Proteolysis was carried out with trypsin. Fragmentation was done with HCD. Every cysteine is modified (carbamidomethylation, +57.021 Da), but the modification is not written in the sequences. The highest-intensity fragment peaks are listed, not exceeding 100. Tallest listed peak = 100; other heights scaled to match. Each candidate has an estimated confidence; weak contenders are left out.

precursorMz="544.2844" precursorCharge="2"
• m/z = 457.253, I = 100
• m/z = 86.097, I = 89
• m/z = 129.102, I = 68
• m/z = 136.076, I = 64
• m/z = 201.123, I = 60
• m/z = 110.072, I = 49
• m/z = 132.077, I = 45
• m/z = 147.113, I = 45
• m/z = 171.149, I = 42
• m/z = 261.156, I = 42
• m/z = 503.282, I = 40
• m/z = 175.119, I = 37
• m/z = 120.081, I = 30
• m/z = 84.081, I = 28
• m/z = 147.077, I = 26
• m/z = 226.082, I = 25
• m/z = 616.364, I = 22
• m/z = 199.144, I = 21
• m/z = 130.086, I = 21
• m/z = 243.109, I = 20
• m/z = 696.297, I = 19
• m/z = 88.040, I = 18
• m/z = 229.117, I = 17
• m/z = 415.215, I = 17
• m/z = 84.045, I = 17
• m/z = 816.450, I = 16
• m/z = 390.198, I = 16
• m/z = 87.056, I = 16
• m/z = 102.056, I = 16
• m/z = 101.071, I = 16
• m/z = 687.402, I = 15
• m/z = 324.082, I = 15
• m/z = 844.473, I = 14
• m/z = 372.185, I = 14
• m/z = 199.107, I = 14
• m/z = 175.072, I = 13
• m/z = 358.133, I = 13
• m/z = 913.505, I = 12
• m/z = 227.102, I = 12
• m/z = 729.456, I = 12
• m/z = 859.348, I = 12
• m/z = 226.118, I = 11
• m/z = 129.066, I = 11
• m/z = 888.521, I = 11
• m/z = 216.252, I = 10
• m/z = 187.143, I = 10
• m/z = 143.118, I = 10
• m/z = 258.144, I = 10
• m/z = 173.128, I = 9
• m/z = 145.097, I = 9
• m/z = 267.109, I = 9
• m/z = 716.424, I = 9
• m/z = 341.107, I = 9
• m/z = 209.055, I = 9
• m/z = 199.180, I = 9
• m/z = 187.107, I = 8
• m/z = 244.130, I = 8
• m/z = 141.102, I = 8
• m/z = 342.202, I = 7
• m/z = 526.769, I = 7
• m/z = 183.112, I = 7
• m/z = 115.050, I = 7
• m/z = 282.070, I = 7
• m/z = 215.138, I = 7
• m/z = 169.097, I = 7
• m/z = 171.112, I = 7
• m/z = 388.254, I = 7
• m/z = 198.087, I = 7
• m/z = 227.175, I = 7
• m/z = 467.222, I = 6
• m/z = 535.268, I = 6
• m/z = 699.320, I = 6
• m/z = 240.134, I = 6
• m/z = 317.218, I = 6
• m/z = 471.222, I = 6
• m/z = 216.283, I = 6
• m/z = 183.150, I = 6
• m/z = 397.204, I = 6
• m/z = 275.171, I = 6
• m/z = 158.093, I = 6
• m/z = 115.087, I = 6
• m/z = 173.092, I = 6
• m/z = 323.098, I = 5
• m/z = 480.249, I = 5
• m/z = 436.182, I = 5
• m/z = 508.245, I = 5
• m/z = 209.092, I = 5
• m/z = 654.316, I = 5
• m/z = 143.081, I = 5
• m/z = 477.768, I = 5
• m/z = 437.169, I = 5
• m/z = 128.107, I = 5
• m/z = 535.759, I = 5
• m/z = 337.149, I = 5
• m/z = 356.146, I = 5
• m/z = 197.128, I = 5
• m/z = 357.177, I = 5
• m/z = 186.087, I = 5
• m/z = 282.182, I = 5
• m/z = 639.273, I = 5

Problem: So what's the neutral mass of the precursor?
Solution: Result 1086.554 Da; calc: (m/z − 1.00728) × 2.

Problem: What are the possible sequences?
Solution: SSPEEQLGIK (0.99)

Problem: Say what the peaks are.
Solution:
  84.045 immonium E-H2O
  84.081 immonium K-NH3
  86.097 immonium L/I
  101.071 immonium Q
  102.056 immonium E
  129.102 y1-H2O
  130.086 y1-NH3
  147.077 a2
  147.113 y1
  175.072 b2
  244.130 a3
  317.218 y3
  356.146 internal-PEE
  457.253 y8++
  687.402 y6
  816.450 y7
  913.505 y8
Probable co-eluting peptide: NQDLILENK [z=2] - b2 243.109, y2 261.156, b3 358.133, y3 390.198, b4 471.222, y4 503.282, y5 616.364, y7 844.473